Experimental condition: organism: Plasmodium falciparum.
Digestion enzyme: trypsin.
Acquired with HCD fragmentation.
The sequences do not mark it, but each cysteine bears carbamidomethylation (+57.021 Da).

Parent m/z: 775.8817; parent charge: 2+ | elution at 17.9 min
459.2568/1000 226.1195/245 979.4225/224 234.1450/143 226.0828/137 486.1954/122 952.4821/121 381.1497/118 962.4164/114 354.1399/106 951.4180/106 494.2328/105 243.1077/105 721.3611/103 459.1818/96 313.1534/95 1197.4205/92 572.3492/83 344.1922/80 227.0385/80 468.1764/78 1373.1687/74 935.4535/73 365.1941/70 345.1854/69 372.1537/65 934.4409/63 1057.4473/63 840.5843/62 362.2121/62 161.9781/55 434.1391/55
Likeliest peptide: ENQNIENHIPQSK 0.99
Formula: C64H103N21O24; Calculated monoisotopic mass: 1549.7485 Da; Precursor mass error: +0.2 ppm; Matched intensity: 69%; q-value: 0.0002; Measured neutral mass: 1549.749 Da; Residues whose order the peaks leave open: E1-Q3, E6-H8, P10-Q11, S12-K13
Identified fragments:
459.2568/1000[y4] 226.1195/245[int. PQ] 979.4225/224[b8] 234.1450/143[y2] 226.0828/137[b2-H2O] 486.1954/122[b4] 952.4821/121[y8] 381.1497/118[int. ENH] 962.4164/114[unknown] 354.1399/106[b3-H2O] 951.4180/106[unknown] 494.2328/105[int. IENH] 243.1077/105[int. NQ] 721.3611/103[unknown] 459.1818/96[unknown] 313.1534/95[int. PQS] 1197.4205/92[unknown] 572.3492/83[unknown] 344.1922/80[y3-H2O] 227.0385/80[unknown] 468.1764/78[unknown] 1373.1687/74[unknown] 935.4535/73[y8-NH3] 365.1941/70[int. NHI] 345.1854/69[unknown] 372.1537/65[b3] 934.4409/63[unknown] 1057.4473/63[unknown] 840.5843/62[unknown] 362.2121/62[unknown] 161.9781/55[unknown] 434.1391/55[unknown]